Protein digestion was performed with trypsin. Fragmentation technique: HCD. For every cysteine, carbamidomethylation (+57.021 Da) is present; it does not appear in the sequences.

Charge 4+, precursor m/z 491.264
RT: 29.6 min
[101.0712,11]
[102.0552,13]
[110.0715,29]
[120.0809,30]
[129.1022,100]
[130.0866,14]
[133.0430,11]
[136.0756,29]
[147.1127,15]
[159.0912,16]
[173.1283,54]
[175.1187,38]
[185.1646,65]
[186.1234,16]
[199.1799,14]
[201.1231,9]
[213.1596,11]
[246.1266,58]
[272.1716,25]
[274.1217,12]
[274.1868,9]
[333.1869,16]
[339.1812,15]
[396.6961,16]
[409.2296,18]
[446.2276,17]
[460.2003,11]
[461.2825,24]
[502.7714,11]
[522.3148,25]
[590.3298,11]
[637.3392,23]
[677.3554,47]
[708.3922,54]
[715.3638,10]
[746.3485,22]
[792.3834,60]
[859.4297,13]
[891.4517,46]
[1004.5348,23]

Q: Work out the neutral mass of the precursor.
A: Result 1961.027 Da; calc: (m/z − 1.00728) × 4.

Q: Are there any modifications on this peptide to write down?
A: Yes, record oxidation on M6.

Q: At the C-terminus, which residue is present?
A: Residue: arginine (R).

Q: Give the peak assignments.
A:
175.12  y1
333.19  y3
461.28  y4
590.33  y5
677.36  y6
339.18  y6²⁺
792.38  y7
396.70  y7²⁺
891.45  y8
446.23  y8²⁺
1004.53  y9
502.77  y9²⁺
213.16  b2
185.16  a2
460.20  DSEK internal
102.06  imm E

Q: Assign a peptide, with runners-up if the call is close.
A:
- VLGKNM[Oxidation]DAIIVDSEKTGR (confidence 99%)

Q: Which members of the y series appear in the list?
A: y1, y3, y4, y5, y6, y7, y8 and y9.